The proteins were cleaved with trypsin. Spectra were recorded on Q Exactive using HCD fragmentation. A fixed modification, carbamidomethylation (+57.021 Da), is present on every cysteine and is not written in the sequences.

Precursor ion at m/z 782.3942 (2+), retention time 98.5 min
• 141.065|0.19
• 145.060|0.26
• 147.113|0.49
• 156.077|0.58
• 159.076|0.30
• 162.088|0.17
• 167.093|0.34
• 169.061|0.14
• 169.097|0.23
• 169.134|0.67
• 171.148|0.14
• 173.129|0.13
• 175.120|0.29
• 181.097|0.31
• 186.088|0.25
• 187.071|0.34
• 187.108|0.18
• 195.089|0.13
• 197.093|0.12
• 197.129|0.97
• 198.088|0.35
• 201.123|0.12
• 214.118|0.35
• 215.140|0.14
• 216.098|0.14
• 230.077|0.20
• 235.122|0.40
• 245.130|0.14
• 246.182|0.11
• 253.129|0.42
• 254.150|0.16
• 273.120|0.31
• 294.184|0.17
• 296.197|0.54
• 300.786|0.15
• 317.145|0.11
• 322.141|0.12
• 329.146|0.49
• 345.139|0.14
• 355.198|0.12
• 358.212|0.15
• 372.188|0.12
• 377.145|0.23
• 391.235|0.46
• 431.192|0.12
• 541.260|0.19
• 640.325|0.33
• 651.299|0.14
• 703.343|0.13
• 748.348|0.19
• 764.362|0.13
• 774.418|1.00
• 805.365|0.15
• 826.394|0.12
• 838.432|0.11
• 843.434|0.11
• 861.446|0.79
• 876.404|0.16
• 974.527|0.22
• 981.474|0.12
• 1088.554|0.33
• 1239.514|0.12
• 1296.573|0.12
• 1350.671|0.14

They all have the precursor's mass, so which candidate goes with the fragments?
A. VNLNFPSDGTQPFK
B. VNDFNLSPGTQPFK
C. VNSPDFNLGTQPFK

It is B, VNDFNLSPGTQPFK. Totals of matched b and y ions: 5 for A, 10 for B and 5 for C.

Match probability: 0.99
Annotation:
* 147.113 = y1+
* 294.184 = y2+
* 391.235 = y3+
* 774.418 = y7+
* 861.446 = y8+
* 974.527 = y9+
* 1350.671 = y12+
* 214.118 = b2+
* 329.146 = b3+
* 703.343 = b6+
* 843.434 = y8-H2O+
* 197.093 = b2-NH3+
* 355.198 = int. LSPG
* 377.145 = int. NDF